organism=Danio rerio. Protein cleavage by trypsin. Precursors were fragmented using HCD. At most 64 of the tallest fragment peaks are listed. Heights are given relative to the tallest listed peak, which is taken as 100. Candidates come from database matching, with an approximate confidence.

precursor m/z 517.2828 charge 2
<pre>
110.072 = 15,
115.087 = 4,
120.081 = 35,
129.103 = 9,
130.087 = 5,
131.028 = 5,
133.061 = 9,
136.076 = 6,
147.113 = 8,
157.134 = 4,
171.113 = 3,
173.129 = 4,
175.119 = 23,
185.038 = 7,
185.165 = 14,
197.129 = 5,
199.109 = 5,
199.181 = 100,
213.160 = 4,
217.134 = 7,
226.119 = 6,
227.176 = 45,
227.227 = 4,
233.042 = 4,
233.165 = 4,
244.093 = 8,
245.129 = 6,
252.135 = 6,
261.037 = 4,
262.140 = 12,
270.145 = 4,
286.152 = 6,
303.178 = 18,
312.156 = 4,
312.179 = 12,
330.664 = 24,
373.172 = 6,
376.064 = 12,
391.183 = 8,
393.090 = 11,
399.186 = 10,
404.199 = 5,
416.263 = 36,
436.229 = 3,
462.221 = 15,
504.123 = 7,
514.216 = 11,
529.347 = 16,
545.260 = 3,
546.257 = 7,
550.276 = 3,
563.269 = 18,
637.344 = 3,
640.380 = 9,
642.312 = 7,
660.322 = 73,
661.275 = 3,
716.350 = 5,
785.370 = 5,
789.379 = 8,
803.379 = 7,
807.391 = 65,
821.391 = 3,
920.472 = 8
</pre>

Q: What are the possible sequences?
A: IIFPTAEDK
Estimated confidence: 99%

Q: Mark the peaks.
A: a2 = 199.181 | y6 = 660.322 | y7 = 807.391 | b2 = 227.176 | imm. F = 120.081 | y6 2+ = 330.664 | y5 = 563.269 | y4 = 462.221 | y2 = 262.140 | int PTAED = 514.216 | int PTAE = 399.186 | y1-H2O = 129.103 | y8 = 920.472 | y1 = 147.113 | y7-H2O = 789.379 | y3 = 391.183 | int FP-CO = 217.134 | y6-H2O = 642.312 | int FP = 245.129 | int PTA-H2O = 252.135 | y3-H2O = 373.172 | int PT = 199.109 | y7 2+ = 404.199 | y1-NH3 = 130.087 | int PTA = 270.145 | int PT-CO = 171.113 | y5-H2O = 545.260

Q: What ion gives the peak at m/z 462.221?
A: The ion y4 accounts for m/z 462.221: the last 4 residues (AEDK), charge 1+.

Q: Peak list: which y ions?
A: y1, y2, y3, y4, y5, y6, y7 and y8.

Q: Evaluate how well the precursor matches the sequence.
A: +1.8 ppm, based on a calculated m/z of 517.2819.